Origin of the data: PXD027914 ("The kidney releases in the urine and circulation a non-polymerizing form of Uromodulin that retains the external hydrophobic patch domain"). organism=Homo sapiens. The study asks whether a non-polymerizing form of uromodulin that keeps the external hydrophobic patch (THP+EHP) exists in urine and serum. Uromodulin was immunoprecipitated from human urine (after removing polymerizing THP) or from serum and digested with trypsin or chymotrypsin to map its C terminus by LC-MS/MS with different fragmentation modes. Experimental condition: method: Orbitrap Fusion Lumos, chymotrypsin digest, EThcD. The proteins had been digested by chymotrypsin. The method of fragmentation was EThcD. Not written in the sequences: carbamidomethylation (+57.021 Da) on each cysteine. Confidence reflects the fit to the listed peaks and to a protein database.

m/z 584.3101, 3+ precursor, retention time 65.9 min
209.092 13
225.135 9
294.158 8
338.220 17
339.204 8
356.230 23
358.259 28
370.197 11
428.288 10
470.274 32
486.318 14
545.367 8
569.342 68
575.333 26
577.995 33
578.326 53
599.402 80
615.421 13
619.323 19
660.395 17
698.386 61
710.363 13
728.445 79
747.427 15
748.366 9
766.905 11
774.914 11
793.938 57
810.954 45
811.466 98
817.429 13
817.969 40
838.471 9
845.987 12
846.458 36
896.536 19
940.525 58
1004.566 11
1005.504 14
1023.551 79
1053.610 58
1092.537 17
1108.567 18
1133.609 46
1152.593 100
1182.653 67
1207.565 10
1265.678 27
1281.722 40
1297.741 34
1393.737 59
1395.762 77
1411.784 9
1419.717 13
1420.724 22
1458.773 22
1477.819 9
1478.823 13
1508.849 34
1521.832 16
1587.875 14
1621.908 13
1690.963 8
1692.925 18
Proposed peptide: TTILVDSEKEDPIKY - near certain, 99%
Calculated mass: 1749.9036 Da | Bonds covered: 10 of 14 | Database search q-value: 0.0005 | Organism: Homo sapiens
Fragment matches: z2 294.158 | c5 545.367 | z5 619.323 | c6 660.395 | z12 2+ 710.363 | c7 747.427 | z6 748.366 | z13 2+ 766.905 | y13 2+ 774.914 | c14 2+ 793.938 | z14 2+ 817.429 | c9 1004.566 | z8 1005.504 | z9 1092.537 | c10 1133.609 | z10 1207.565 | z12 1419.717 | z12+H 1420.724 | c13 1458.773